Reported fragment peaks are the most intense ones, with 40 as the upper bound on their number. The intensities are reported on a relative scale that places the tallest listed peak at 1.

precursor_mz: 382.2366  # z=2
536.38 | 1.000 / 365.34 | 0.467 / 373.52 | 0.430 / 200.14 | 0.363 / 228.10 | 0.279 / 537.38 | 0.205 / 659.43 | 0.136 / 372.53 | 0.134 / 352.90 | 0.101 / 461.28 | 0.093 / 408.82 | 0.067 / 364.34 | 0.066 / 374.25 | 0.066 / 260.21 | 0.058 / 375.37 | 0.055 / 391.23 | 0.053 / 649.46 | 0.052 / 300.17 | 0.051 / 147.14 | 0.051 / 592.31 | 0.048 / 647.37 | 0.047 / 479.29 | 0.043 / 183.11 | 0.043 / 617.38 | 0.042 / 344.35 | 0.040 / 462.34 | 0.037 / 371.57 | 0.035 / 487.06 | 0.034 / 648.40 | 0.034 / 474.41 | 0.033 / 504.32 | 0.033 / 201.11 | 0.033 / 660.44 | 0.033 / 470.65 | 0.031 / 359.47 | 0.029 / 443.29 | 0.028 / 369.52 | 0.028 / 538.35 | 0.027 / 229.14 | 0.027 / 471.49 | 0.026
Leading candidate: AVGYLLK
P(correct): 90%
Chemical formula: C37H62N8O9; Mass error: -7.0 ppm; Explained intensity: 56%; Backbone bonds with an ion: 4 of 6; Stretches of unproven order: A1-G3
Peak identities: 147.14 is y1+, 260.21 is y2+, 536.38 is y4+, 228.10 is b3+, 391.23 is b4+, 504.32 is b5+, 617.38 is b6+, 200.14 is a3+, 373.52 is p-H2O++, 537.38 is y4+ iso1

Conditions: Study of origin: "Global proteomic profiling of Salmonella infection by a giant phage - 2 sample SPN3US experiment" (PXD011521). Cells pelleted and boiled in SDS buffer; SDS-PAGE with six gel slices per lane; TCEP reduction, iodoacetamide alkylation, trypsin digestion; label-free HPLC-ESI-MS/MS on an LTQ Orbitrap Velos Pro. Digestion enzyme: trypsin. MS instrument: LTQ Orbitrap Velos. Fragments were measured at unit resolution, so match them within 0.5 m/z.